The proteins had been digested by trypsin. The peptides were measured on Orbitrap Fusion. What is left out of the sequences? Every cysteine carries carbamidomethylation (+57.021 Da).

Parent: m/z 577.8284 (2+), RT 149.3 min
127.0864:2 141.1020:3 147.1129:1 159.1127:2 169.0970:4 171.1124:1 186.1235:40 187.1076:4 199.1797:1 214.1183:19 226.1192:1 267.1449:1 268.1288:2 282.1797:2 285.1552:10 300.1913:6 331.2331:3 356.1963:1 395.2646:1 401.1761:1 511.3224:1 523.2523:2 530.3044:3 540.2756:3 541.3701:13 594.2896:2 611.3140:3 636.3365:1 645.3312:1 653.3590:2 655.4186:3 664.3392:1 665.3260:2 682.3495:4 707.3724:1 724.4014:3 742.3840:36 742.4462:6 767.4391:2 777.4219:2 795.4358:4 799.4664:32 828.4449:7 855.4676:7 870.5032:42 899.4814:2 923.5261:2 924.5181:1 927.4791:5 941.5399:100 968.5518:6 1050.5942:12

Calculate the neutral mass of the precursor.
The value is 1153.642 Da, the product of (m/z − 1.00728) and 2.

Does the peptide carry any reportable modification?
No modifications to list.

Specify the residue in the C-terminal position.
Lysine (K)

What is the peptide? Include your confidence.
NVAAGSNPIALK (prob. 99%)

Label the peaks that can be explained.
y1 (147.11); internal VA (171.11); a2 (186.12); b2 (214.12); b3-18 (267.14); b3-17 (268.13); internal PIA (282.18); b3 (285.16); y3 (331.23); b4 (356.20); internal PIAL (395.26); y5 (541.37); y6 (655.42); y7 (742.45); y8 (799.47); y9 (870.50); y10-18 (923.53); y10-17 (924.52); y10 (941.54)

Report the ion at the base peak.
Peak m/z 941.5399 -> y10: the last 10 residues (AAGSNPIALK), charge 1+.

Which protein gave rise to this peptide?
Chaperonin GroEL (groL, A0A857A8R9), residues 105 to 116 (not unique: other genes encoding it, 2).

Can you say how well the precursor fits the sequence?
Theoretical m/z = 577.8300, thus error = -2.8 ppm.